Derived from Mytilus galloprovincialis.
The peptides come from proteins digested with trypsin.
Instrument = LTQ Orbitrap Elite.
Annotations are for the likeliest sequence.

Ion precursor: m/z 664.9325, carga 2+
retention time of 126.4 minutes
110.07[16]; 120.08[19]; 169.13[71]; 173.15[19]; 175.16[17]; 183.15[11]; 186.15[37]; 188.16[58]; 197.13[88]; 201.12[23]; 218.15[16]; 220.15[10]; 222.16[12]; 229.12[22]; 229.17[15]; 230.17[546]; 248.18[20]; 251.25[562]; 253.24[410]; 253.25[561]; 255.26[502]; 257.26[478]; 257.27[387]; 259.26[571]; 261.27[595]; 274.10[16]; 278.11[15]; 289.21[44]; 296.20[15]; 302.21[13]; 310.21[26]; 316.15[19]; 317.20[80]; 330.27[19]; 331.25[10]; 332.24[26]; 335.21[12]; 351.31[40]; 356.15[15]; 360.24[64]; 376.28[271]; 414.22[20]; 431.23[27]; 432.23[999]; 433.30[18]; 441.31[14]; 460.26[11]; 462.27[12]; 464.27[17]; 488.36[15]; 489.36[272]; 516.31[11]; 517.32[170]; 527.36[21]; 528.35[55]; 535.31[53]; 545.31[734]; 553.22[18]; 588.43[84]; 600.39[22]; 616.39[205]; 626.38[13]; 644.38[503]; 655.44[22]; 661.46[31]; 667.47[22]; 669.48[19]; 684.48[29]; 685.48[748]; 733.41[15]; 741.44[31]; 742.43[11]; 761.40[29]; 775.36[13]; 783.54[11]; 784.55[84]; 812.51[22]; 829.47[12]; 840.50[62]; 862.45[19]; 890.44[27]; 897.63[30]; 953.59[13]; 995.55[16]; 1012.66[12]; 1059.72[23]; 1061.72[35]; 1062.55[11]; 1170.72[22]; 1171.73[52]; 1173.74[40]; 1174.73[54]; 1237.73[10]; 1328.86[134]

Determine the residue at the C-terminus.
Residue: lysine (K).

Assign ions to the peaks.
376.28 y1
489.36 y2
588.43 y3
685.48 y4
784.55 y5
897.63 y6
1012.66 y7
317.20 b1
432.23 b2
545.31 b3
644.38 b4
741.44 b5
840.50 b6
953.59 b7
667.47 y4-H2O
414.22 b2-H2O
626.38 b4-H2O
289.21 a1
517.32 a3
616.39 a4
812.51 a6
1328.86 p
296.20 internal-VPV
310.21 internal-LVP
230.17 tag ion

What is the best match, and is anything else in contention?
(+229.16)-SDLVPVLK(+229.16)
Conf.: confident, 99%
Could also be: none

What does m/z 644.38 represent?
Peak at m/z 644.38, assigned b4: the first 4 residues (SDLV), charge 1+.

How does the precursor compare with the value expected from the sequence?
Against the calculated m/z of 664.9313, the error is +1.8 ppm.

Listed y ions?
y1, y2, y3, y4, y5, y6 and y7.